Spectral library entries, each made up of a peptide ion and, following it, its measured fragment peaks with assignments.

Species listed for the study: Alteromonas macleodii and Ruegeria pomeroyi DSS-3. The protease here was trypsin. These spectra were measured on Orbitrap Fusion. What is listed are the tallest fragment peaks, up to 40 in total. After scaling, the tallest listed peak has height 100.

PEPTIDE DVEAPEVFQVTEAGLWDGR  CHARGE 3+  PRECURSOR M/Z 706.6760
157.133  7
159.091  13 (imm W)
169.097  12 (int. AP)
171.112  18 (int. GL)
175.118  25 (y1)
183.113  6 (int. VT-H2O)
185.129  6
187.071  4
187.107  100 (a2)
199.107  13 (int. PE-CO)
201.087  7 (int. EA)
201.123  16 (int. VT)
215.102  48 (b2)
223.108  5
227.102  38 (int. PE)
232.140  43 (y2)
242.150  5 (int. AGL)
276.135  7 (int. FQ)
298.175  5
298.210  4
300.155  5 (int. VEA)
326.170  33 (int. PEV)
344.144  32 (b3)
347.165  5 (y3)
415.180  12 (b4)
473.239  5 (int. PEVF)
490.265  4
514.273  5
533.245  27 (y4)
601.303  13
646.326  6 (y5)
703.352  47 (y6)
740.336  5 (b7)
774.389  33 (y7)
784.389  5
819.457  6
903.430  17 (y8)
952.495  5
1004.475  33 (y9)
1103.546  20 (y10)
P(correct): 99%